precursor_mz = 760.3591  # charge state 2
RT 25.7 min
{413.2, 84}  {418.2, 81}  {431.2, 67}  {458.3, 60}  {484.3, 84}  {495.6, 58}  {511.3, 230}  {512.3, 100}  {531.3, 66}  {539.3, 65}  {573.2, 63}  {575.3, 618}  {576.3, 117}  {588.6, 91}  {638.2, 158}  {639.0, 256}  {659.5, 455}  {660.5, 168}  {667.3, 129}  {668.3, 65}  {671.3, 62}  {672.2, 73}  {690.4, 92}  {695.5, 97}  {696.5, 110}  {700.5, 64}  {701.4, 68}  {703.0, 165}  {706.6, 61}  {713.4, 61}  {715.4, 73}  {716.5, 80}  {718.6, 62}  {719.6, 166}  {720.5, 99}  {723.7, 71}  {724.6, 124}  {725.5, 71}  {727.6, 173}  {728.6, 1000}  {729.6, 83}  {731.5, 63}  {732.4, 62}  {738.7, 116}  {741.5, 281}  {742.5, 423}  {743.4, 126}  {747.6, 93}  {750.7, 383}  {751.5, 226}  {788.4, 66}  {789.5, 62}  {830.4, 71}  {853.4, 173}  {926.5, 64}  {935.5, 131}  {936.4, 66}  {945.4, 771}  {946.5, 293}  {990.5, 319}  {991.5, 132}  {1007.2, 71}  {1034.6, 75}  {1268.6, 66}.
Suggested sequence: DEVSVHYDPM(+15.99)IAK
Confidence in the match: 98%
Modified residues: oxidation on M10
Cleavages seen: 6 of 12
Stretches of unproven order: E2-S4, P9-K13
Identified fragments: 945.4 b8 | 575.3 y5 | 990.5 y8 | 946.5 b8 13C | 853.4 y7 | 703.0 y12^2 | 991.5 y8 13C | 667.3 b6 | 576.3 y5 13C | 690.4 y6 | 413.2 b4-H2O | 830.4 b7 | 431.2 b4 | 668.3 b6 13C

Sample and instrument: Sample from Homo sapiens. The sample: strain: HEK293T; material: cells; treatment: bait: MALAT1-targeting guide RNA; method: CARPID proximity labelling, LC-MS/MS. Protease: trypsin. Fragments were measured at unit resolution, so match them within 0.5 m/z.